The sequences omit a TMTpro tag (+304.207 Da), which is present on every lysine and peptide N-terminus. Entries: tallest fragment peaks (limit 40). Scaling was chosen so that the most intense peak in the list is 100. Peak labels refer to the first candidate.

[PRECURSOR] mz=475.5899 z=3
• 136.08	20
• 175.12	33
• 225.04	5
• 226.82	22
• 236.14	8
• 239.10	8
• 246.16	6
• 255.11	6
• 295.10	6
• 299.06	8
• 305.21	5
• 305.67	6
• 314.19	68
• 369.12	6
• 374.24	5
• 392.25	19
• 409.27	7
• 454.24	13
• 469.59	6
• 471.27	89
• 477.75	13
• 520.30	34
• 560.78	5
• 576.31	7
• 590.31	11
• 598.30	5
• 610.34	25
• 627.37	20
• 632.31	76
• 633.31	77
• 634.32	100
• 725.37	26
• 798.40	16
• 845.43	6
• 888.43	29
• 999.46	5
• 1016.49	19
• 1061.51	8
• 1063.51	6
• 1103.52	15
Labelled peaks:
mz,ion
175.12,y1 +R
246.16,y2 +A
471.27,y4 +PQ
236.14,y4 2+
627.37,y5 +R
314.19,y5 2+
392.25,b1 +S
520.30,b2 +Q
798.40,b4 +YD
477.75,b5 2+ +R
590.31,b7 2+ +PQ
454.24,y4-NH3
610.34,y5-NH3
305.67,y5-NH3 2+
725.37,y6-NH3
888.43,y7-NH3
1016.49,y8-NH3
469.59,prec-H2O 3+
136.08,Y immonium
305.21,intact tag
Peptide call: SQYDRPQAR (prob. 99%)
Modifications: only the fixed ones | Molecular formula: C54[13C]7H98N18[15N]2O19 | Monoisotopic mass: 1423.7493 Da | Backbone bonds with an ion: 6 of 8 | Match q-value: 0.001 | Precursor neutral mass: 1423.748 Da | Order taken from the database: Y3-D4, P6-Q7

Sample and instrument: Protease for the digest: trypsin. The data come from Orbitrap Fusion Lumos.